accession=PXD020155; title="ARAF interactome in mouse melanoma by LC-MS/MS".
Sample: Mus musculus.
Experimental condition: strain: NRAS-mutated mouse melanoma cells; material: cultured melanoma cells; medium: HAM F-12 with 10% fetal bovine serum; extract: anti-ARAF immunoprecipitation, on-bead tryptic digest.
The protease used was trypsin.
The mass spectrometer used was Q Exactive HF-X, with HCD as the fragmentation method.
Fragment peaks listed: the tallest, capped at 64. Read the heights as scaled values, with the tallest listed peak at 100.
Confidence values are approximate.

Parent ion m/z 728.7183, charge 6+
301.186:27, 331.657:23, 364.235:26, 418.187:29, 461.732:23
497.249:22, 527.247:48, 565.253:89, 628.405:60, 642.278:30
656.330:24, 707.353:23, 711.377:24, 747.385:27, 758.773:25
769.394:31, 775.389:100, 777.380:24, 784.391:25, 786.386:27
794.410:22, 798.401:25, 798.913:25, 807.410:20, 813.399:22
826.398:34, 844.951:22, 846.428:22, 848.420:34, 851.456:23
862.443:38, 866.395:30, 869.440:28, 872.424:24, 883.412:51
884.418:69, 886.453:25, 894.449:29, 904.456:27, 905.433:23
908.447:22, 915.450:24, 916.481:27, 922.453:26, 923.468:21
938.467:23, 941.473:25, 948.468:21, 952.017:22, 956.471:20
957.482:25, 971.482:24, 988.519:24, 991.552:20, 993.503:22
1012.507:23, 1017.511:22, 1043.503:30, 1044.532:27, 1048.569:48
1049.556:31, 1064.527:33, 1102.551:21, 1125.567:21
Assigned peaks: 628.41 = y6; 991.55 = y9 +PEH; 1048.57 = y10 +G; 916.48 = y16²⁺; 952.02 = y17²⁺ +A; 848.42 = y23³⁺; 418.19 = b3 +RM[Oxidation]N; 565.25 = b4 +F; 331.66 = b5²⁺ +P; 775.39 = b6 +I; 922.45 = b7 +F; 461.73 = b7²⁺; 993.50 = b8 +A; 497.25 = b8²⁺; 1064.53 = b9 +A; 904.46 = b7-H2O; 905.43 = b7-NH3; 364.24 = int(HIL)
Hits:
1. RM[Oxidation]NFPIFAALLGNHILPDEDLAAFHWSLLGPEHPLASLK [90%]
Modifications: oxidation on M2
Formula: C204H308N52O53S
Monoisotopic mass: 4366.2725 Da
Matched intensity: 34%
Protein: Constitutive coactivator of PPAR-gamma-like protein 2 (Fam120c, Q8C3F2)
Location: 301-339